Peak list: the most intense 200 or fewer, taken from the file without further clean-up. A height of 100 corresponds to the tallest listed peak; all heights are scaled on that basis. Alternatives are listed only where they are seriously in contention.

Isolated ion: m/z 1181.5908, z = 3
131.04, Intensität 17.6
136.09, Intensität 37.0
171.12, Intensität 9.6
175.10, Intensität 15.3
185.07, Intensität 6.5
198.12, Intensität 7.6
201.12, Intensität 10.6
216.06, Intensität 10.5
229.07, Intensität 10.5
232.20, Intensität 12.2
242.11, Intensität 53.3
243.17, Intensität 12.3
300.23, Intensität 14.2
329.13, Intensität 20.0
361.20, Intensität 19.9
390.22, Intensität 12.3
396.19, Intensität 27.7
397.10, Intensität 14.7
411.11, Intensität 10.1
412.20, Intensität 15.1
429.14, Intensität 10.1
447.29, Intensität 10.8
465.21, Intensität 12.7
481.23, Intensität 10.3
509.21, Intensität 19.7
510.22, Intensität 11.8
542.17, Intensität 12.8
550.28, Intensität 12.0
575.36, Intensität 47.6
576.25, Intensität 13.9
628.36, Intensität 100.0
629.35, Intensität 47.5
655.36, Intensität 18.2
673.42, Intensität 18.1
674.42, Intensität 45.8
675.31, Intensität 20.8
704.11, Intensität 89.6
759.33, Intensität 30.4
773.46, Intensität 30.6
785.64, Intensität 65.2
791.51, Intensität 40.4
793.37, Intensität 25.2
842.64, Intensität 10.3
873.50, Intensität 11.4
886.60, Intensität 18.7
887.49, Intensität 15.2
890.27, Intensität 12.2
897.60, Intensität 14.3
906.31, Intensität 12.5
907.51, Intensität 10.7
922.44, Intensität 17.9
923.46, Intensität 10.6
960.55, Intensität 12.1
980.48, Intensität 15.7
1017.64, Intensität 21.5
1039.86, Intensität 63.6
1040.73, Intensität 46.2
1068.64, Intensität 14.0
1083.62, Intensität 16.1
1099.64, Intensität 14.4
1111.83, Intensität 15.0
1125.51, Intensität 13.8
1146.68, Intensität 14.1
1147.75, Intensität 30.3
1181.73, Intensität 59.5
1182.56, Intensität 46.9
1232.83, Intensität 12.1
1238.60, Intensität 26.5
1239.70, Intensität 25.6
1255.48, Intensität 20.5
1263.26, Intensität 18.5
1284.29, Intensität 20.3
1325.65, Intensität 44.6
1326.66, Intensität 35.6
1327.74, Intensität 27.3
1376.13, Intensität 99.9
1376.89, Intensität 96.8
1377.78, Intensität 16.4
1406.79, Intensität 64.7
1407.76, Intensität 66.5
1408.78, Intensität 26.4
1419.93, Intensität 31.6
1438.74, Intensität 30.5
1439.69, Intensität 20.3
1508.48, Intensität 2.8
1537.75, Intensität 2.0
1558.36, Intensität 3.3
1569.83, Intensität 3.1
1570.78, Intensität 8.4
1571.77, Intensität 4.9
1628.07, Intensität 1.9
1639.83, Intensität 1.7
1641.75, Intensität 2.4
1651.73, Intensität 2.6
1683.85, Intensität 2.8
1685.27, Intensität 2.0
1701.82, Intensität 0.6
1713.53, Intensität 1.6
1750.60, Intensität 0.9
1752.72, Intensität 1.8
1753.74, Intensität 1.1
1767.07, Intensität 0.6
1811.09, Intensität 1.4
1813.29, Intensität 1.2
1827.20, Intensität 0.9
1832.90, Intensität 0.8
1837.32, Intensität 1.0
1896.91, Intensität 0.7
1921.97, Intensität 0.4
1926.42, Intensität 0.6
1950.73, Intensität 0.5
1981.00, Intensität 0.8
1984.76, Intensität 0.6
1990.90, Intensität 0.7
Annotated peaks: 175.10 y1, 232.20 y2, 575.36 y5, 674.42 y6, 773.46 y7, 886.60 y8, 1017.64 y9, 1146.68 y10, 1406.79 y12, 704.11 y12^2+, 1569.83 y13, 785.64 y13^2+, 1981.00 y17, 1039.86 y18^2+, 1111.83 y20^2+, 1255.48 y23^2+, 1376.13 y26^2+, 1651.73 y31^2+, 242.11 b2, 329.13 b3, 793.37 b7, 1685.27 b32^2+, 412.20 b4-H2O, 542.17 b5-NH3, 873.50 b8-NH3, 655.36 y11^2+ or y17-H2O^3+, 136.09 imm Y, 576.25 y5 isotope, 675.31 y6 isotope, 1407.76 y12 isotope
Best hit: LQSTEFSPSGSEAGSPGLQIYPYEMLVVTNKGR
Conf.: firm
Lower-ranked matches: n/a
Modified residues: none
Elemental formula: C156H244N40O52S
Mass error: +3.0 ppm
Explained intensity: 41%
Bond coverage: 17 of 32
Organism: Mus musculus
Precursor neutral mass: 3541.751 Da
Order taken from the database: L1-Q2, T4-S7, P8-G10, S11-A13, G14-S15, G17-I20, P22-Y23, T29-K31

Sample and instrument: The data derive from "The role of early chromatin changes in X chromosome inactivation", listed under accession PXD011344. Species: Mus musculus. Sample details: strain: TX1072 female embryonic stem cell line or derived clone; material: embryonic stem cell nuclear extract; extract: anti-FLAG immunoprecipitation, on-bead digest. Proteolytic enzyme: trypsin. Instrument = Orbitrap Fusion; fragmentation = HCD. Expect fragment mass errors of up to 0.5 m/z.